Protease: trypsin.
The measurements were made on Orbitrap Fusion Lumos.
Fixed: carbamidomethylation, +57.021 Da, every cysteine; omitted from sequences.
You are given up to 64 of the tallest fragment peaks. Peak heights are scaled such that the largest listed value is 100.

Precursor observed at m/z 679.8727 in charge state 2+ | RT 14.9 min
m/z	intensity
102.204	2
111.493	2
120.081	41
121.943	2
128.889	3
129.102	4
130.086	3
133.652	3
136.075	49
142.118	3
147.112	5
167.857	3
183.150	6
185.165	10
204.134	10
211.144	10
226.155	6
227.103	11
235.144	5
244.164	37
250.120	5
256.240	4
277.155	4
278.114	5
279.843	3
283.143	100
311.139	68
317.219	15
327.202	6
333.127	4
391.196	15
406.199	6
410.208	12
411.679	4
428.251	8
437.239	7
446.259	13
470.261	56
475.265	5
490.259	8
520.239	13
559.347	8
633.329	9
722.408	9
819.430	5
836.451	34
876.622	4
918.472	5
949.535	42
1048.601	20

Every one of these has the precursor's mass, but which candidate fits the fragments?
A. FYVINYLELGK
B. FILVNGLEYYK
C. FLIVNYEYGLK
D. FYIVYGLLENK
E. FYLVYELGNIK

Candidate A. b and y ions matched to peaks: 11 for A, 1 for B, 2 for C, 4 for D and 4 for E.

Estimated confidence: 99%
Identified fragments:
283.143 a2
311.139 b2
136.075 imm. Y
949.535 y8
120.081 imm. F
836.451 y7
1048.601 y9
317.219 y3
391.196 internal INY
446.259 y4
520.239 internal NYLE
410.208 b3
204.134 y2
722.408 y6
559.347 y5
428.251 y4-18
406.199 internal YLE
327.202 internal VIN
278.114 internal NY
819.430 y7-17
250.120 internal NY-28
147.112 y1
129.102 y1-18
277.155 internal YL
130.086 y1-17